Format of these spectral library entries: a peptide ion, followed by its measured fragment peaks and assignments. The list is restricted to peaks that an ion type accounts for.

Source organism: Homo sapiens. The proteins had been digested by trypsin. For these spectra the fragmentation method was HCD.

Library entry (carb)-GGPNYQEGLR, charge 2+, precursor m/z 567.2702
101.035 97 b1+
127.087 157 int GP-CO
136.076 138 immonium Y
155.082 92 int GP
158.056 60 b2+
175.119 341 y1+
184.108 72 int PN-CO
212.103 399 int PN
269.124 154 int GPN
288.203 71 y2+
345.225 365 y3+
369.152 71 b4+
375.167 69 int PNY
474.268 413 y4+
480.234 415 y8-NH3++
488.746 999 y8++
508.746 259 y9-NH3++
517.259 284 y9++
532.215 85 b5+
585.298 61 y5-NH3+
602.326 663 y5+
765.389 557 y6+
862.405 112 y7-NH3+
879.432 346 y7+
976.487 65 y8+
Probability: 0.99